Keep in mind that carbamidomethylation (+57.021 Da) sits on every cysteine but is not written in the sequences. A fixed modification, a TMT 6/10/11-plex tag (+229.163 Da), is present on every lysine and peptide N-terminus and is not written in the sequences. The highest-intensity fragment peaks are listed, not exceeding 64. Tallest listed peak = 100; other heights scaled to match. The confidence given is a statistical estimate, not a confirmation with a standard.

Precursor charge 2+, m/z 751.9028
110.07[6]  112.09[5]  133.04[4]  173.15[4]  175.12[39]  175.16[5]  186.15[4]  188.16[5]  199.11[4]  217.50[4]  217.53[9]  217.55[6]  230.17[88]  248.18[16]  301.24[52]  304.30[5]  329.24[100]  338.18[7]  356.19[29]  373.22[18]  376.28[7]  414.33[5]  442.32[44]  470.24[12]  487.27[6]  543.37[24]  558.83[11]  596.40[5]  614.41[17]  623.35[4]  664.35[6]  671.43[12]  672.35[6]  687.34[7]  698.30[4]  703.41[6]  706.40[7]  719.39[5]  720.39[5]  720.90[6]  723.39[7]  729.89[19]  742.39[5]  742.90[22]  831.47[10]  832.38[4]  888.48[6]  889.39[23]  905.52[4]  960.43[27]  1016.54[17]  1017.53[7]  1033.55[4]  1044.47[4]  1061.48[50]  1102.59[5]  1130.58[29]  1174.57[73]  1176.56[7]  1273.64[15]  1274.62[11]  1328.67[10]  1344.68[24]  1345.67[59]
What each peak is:
175.12	y1 +R
373.22	y3 +PT
487.27	y4 +N
672.35	y6 +GQ
832.38	y7 +C
889.39	y8 +G
960.43	y9 +A
1061.48	y10 +T
1174.57	y11 +L
329.24	b1 +V
442.32	b2 +L
543.37	b3 +T
614.41	b4 +A
671.43	b5 +G
831.47	b6 +C
888.48	b7 +G
1016.54	b8 +Q
1130.58	b9 +N
1328.67	b11 +PT
356.19	y3-NH3
470.24	y4-NH3
1044.47	y10-NH3
596.40	b4-H2O
301.24	a1
414.33	a2
1102.59	a9
742.90	p-H2O 2+
199.11	int(PT)
112.09	immonium R-NH3
133.04	immonium C(cam)
230.17	intact tag
Suggested sequence: VLTAGCGQNPTR (99%)
Monoisotopic mass: 1501.7874 Da; Mass error: +2.4 ppm; Matched intensity: 71%; Cleavages seen: 10 of 11; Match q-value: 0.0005; Termini: one end was not made by the enzyme; Order taken from the database: P10-T11

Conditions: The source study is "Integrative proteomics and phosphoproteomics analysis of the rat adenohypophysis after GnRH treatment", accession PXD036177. The analysed material came from Rattus norvegicus. Peptides were produced with trypsin as the protease. How were the spectra acquired? On Q Exactive HF, using HCD.